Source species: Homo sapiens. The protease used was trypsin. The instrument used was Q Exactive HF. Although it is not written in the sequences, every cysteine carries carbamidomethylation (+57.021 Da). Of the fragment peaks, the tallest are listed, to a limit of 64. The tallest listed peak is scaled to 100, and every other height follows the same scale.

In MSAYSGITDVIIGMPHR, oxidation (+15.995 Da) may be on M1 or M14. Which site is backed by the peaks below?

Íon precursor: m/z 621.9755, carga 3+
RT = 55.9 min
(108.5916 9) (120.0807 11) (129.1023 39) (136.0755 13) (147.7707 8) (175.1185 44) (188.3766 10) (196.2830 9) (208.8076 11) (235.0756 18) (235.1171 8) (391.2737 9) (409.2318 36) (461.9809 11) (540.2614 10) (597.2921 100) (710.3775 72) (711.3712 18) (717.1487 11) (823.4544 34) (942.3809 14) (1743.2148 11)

y5 at 597.2921, y6 at 710.3775 and y7 at 823.4544 can be explained by M1 but not by M14. Modified at M1: M(+15.99)SAYSGITDVIIGMPHR.

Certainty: very high
Fragment matches: imm(Y) = 136.0755 | y1 = 175.1185 | b2 = 235.0756 | PH internal = 235.1171 | y3 = 409.2318 | y4 = 540.2614 | y5 = 597.2921 | y6 = 710.3775 | y7 = 823.4544 | b9 = 942.3809